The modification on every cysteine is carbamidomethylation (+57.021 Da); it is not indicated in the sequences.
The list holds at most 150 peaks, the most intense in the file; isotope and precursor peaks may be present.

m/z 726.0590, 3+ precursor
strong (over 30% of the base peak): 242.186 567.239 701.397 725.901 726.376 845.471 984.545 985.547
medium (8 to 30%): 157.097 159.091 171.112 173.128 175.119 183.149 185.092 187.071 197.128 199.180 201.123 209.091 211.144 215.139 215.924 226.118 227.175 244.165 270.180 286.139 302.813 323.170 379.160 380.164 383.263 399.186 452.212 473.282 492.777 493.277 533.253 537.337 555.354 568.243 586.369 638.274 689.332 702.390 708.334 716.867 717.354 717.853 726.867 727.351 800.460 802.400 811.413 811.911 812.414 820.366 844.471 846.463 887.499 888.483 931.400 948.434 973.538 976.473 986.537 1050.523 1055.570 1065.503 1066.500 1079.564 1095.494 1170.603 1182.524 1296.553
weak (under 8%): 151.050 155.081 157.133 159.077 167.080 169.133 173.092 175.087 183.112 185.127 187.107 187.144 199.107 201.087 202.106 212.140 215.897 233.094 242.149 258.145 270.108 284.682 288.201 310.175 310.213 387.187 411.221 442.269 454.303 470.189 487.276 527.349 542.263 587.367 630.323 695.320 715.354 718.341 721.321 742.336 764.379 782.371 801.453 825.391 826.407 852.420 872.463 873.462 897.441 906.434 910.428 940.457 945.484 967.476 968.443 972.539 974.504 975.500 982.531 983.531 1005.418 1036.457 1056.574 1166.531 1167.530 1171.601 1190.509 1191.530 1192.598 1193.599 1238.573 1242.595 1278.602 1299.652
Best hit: K[Formyl]ILATPPQEDAPSVDIANIR [80%]; [Formyl]-KILATPPQEDAPSVDIANIR [10%]
Protein match: Transketolase (Tkt, P40142)
Organism: Mus musculus
Annotated peaks, assuming the first: 175.12 -> y1, 242.19 -> a2, 270.18 -> b2, 288.20 -> y2, 323.17 -> int PPQ, 383.26 -> b3, 399.19 -> int PSVD, 452.21 -> int PPQE, 454.30 -> b4, 470.19 -> int PQED, 473.28 -> y4, 492.78 -> y9++, 493.28 -> y9++ isotope, 537.34 -> b5-H2O, 555.35 -> b5, 567.24 -> int PPQED, 568.24 -> int PPQED isotope, 586.37 -> y5, 587.37 -> y5 isotope, 638.27 -> int PPQEDA, 701.40 -> y6, 800.46 -> y7, 802.40 -> y15-H2O++, 811.41 -> y15++, 811.91 -> y15++ isotope, 812.41 -> y15++ 2nd isotope, 887.50 -> y8, 897.44 -> y17++, 945.48 -> y18-NH3++, 984.55 -> y9, 985.55 -> y9 isotope, 1055.57 -> y10, 1056.57 -> y10 isotope, 1170.60 -> y11, 1171.60 -> y11 isotope, 1192.60 -> b11, 1299.65 -> y12

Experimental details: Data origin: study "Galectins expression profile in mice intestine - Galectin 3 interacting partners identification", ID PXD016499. The biological source of the sample is Mus musculus. Sample details: strain: C57BL/6; material: jejunum enterocytes. Enzyme used for proteolysis: trypsin. Fragmentation used: HCD.